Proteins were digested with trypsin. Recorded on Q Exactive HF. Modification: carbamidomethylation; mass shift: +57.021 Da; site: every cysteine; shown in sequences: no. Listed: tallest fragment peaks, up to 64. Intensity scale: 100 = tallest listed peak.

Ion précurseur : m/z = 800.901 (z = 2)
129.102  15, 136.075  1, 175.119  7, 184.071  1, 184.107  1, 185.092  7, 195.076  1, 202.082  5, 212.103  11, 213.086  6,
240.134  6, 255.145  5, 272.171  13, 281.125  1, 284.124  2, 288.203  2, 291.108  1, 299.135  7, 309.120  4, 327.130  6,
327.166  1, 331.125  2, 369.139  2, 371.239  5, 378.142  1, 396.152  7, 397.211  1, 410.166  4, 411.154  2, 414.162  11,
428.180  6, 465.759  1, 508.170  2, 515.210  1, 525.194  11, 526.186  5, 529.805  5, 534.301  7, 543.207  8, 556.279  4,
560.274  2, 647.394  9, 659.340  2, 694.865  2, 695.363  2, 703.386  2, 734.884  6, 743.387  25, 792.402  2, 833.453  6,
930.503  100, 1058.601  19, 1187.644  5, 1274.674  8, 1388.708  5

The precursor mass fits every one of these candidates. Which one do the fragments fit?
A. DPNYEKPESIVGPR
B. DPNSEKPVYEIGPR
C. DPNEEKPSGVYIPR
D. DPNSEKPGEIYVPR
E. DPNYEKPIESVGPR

D, which is DPNSEKPGEIYVPR. Matching b and y ions: 8 for A, 16 for B, 9 for C, 19 for D and 8 for E.

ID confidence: 0.99
Peak identities: 136.075 -> Imm-Y; 175.119 -> y1; 184.071 -> internal NS-H2O; 184.107 -> internal PN-CO; 185.092 -> a2; 195.076 -> b2-H2O; 202.082 -> internal NS; 212.103 -> internal PN; 213.086 -> b2; 255.145 -> y2-NH3; 272.171 -> y2; 284.124 -> internal PGE; 299.135 -> a3; 309.120 -> b3-H2O; 327.130 -> b3; 331.125 -> internal NSE; 371.239 -> y3; 396.152 -> b4-H2O; 397.211 -> internal PGEI; 414.162 -> b4; 428.180 -> internal PNSE; 465.759 -> y8^2; 515.210 -> a5; 525.194 -> b5-H2O; 526.186 -> b5-NH3; 529.805 -> y9^2; 534.301 -> y4; 543.207 -> b5; 560.274 -> internal PGEIY; 647.394 -> y5; 659.340 -> internal PGEIYV; 694.865 -> y12^2; 695.363 -> y12^2 isotope; 734.884 -> y13-NH3^2; 743.387 -> y13^2; 792.402 -> parent-NH3^2; 833.453 -> y7; 930.503 -> y8; 1058.601 -> y9; 1187.644 -> y10; 1274.674 -> y11; 1388.708 -> y12